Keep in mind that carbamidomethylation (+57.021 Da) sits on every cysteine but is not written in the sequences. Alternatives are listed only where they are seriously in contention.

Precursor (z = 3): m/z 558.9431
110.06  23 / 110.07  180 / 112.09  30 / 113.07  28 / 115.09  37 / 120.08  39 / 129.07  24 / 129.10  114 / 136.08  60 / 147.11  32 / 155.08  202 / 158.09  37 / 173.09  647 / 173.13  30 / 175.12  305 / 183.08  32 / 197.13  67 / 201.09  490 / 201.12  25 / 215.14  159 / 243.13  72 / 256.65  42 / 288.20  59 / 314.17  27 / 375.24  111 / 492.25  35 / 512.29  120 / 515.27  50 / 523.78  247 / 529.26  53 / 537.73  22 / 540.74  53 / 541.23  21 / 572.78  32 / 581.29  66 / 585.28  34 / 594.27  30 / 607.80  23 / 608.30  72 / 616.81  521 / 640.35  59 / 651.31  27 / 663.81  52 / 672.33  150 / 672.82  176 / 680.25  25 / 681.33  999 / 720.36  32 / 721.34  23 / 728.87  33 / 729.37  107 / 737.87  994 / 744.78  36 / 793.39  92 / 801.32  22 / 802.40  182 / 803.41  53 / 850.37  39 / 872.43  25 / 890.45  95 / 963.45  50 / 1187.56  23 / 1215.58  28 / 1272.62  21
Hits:
* AEIEADRSYQHSLR [0.99]
Protein's organism: Homo sapiens
Termini: one end was not made by the enzyme
Residues whose order the peaks leave open: none
Peak assignments:
110.07 immonium H
112.09 immonium R-NH3
136.08 immonium Y
158.09 y1-NH3
173.09 a2
175.12 y1
183.08 b2-H2O
201.09 b2
215.14 internal EI-CO
243.13 internal EI
256.65 y4^2+
288.20 y2
314.17 b3
375.24 y3
492.25 y12^3+
512.29 y4
515.27 y8-NH3^2+
523.78 y8^2+
572.78 y9-NH3^2+
581.29 y9^2+
607.80 y10-H2O^2+
608.30 y10-NH3^2+
616.81 y10^2+
640.35 y5
672.33 y11-H2O^2+
672.82 y11-NH3^2+
681.33 y11^2+
728.87 y12-H2O^2+
729.37 y12-NH3^2+
737.87 y12^2+
793.39 y13-H2O^2+
802.40 y13^2+
803.41 y6
872.43 y7-H2O
890.45 y7
1215.58 y10-NH3

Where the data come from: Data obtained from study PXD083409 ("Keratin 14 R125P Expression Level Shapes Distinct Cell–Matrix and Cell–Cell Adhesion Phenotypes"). The biological material was derived from Homo sapiens. Experimental condition: material: integrin adhesion complexes from keratinocytes; time: 72 h culture; extract: DTBP-crosslinked integrin adhesion complex isolation, in-gel trypsin digestion. The digesting enzyme was trypsin. Mass spectrometer used: Q Exactive HF.